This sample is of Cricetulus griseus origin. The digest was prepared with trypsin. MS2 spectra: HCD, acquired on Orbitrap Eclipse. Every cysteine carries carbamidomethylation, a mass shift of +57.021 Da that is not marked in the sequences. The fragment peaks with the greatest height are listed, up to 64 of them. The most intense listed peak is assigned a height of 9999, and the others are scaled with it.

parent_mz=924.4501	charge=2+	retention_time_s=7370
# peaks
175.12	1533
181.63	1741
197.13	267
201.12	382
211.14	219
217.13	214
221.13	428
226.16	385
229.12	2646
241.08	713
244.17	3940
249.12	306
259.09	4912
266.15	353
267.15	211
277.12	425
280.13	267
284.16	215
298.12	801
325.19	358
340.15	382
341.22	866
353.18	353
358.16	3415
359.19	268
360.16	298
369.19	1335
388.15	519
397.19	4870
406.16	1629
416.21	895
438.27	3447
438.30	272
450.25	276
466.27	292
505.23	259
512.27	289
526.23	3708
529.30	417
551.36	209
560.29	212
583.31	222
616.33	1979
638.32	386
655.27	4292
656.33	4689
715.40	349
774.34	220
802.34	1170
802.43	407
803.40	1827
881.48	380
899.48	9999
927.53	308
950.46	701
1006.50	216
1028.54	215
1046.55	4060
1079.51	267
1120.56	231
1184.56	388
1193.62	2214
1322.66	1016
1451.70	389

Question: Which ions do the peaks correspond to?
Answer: 244.17 y2 +PK, 359.19 y3 +D, 416.21 y4 +G, 529.30 y5 +L, 616.33 y6 +S, 715.40 y7 +V, 802.43 y8 +S, 899.48 y9 +P, 450.25 y9(2+), 1046.55 y10 +F, 1193.62 y11 +F, 1322.66 y12 +E, 1451.70 y13 +E, 298.12 b2 +(pyro)-QW, 397.19 b3 +V, 526.23 b4 +E, 655.27 b5 +E, 802.34 b6 +F, 226.16 y2-H2O, 512.27 y5-NH3, 881.48 y9-H2O, 1028.54 y10-H2O, 369.19 a3, 774.34 a6, 201.12 int(SL), 229.12 int(VE), 241.08 int(EE-H2O), 249.12 int(EF-CO), 259.09 int(EE), 266.15 int(PSV-H2O), 277.12 int(EF), 284.16 int(PSV), 340.15 int(VEE-H2O), 358.16 int(VEE), 388.15 int(EEF-H2O), 406.16 int(EEF), 505.23 int(VEEF)

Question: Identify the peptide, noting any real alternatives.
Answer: (pyro)-QWVEEFFPSVSLGDPK
Confidence: almost certain, 99%
Could also be: none